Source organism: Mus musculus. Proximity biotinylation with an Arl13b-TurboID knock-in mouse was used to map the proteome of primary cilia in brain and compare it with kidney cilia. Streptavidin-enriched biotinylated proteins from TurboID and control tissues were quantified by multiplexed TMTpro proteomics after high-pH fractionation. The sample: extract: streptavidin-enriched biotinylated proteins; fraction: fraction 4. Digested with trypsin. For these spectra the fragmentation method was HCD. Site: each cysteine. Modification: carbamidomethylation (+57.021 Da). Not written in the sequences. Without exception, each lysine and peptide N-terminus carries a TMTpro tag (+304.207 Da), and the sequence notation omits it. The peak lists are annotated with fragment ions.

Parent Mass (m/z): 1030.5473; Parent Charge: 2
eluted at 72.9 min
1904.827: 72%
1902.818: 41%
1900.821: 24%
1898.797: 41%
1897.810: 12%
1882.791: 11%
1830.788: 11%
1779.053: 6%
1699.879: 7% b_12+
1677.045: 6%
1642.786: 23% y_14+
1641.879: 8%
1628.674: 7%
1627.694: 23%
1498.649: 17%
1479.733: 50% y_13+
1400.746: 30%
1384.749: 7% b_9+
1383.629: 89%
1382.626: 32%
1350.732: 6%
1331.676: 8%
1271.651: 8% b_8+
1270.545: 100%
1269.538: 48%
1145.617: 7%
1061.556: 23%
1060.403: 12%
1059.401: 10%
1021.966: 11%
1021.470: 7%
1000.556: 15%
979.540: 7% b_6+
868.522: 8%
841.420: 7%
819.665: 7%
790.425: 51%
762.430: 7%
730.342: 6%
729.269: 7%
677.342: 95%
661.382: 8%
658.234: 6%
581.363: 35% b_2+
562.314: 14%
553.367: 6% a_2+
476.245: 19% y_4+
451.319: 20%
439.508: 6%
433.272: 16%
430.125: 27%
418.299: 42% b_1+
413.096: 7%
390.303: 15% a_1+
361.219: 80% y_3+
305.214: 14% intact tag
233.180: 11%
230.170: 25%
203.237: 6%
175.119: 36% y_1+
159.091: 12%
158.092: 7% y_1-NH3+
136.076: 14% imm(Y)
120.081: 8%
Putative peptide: LYPATEYEISLN[+0.9840]SVR
How sure: 99%
Theoretical neutral mass: 2059.0798 Da
Precursor mass error: +0.1 ppm
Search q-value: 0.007
Protein: Tenascin-R (Tnr, Q8BYI9)
Protein positions: 923-937